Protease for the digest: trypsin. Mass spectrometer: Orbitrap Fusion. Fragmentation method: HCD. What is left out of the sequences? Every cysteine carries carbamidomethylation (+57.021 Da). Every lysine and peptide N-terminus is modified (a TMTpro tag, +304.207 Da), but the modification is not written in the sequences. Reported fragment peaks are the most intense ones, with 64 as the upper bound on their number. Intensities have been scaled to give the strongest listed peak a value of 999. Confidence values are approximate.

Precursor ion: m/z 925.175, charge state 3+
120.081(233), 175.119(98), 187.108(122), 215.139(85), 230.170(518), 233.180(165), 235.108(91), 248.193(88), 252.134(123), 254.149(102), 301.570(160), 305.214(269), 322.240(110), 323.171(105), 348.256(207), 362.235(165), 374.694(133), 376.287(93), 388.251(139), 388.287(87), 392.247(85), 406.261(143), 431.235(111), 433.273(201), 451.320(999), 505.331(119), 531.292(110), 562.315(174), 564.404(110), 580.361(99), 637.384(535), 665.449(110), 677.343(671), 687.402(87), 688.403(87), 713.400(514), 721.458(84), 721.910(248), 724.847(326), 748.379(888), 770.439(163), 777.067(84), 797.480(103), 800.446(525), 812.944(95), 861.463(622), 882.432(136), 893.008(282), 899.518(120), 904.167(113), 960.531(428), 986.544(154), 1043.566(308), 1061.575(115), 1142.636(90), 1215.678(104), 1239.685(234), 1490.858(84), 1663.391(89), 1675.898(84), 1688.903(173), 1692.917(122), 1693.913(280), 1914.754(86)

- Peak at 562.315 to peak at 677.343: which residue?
  Between the peaks lies a gap of 115.028, matching aspartate (D), for which the residue mass is 115.027.

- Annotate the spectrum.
  187.108,int VS
215.139,int TL
254.149,int VPG
305.214,cleaved tag
362.235,b1
433.273,b2
451.320,y1
562.315,b3
580.361,y2
637.384,y3
677.343,b4
748.379,b5
800.446,y4
861.463,b6
899.518,y5
960.531,b7
986.544,y6
1043.566,b8-H2O
1061.575,b8
1142.636,y8
1239.685,y9

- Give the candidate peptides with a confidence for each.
  GAEDALVTLNM[Oxidation]VPGVSVYGEK
Probability correct: 90%